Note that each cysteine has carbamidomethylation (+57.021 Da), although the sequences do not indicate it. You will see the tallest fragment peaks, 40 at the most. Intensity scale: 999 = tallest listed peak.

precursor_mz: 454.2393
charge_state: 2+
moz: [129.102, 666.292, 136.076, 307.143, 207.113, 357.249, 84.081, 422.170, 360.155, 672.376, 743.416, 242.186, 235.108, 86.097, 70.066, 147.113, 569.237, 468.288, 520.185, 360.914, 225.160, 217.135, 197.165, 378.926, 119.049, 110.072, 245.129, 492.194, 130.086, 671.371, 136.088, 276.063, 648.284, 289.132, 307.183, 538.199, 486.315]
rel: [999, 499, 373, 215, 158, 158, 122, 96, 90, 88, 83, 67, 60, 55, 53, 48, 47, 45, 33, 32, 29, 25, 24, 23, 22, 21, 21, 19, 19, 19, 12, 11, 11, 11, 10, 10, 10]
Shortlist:
* LKPFDCK (prob. 99%)
Modified residues: only the fixed ones
Formula: C41H66N10O11S
Mass error: +0.8 ppm
Explained intensity: 66%
Backbone bonds with an ion: 5 of 6
Precursor neutral mass: 906.464 Da
Stretches of unproven order: L1-K2
What each peak is:
| m/z | ion |
|---|---|
| 147.113 | y1 |
| 307.143 | y2 |
| 422.170 | y3 |
| 569.237 | y4 |
| 666.292 | y5 |
| 242.186 | b2 |
| 129.102 | y1-H2O |
| 130.086 | y1-NH3 |
| 289.132 | y2-H2O |
| 648.284 | y5-H2O |
| 225.160 | b2-NH3 |
| 360.155 | internal PFD |
| 520.185 | internal PFDC |
| 70.066 | imm(P) |
| 84.081 | imm(K-NH3) |
| 86.097 | imm(L/I) |

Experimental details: Organism: Verticillium dahliae JR2. Enzymatic digestion was performed using trypsin. Source instrument: Q Exactive HF. Fragments with a clear isotope pattern were recalculated as singly charged ions.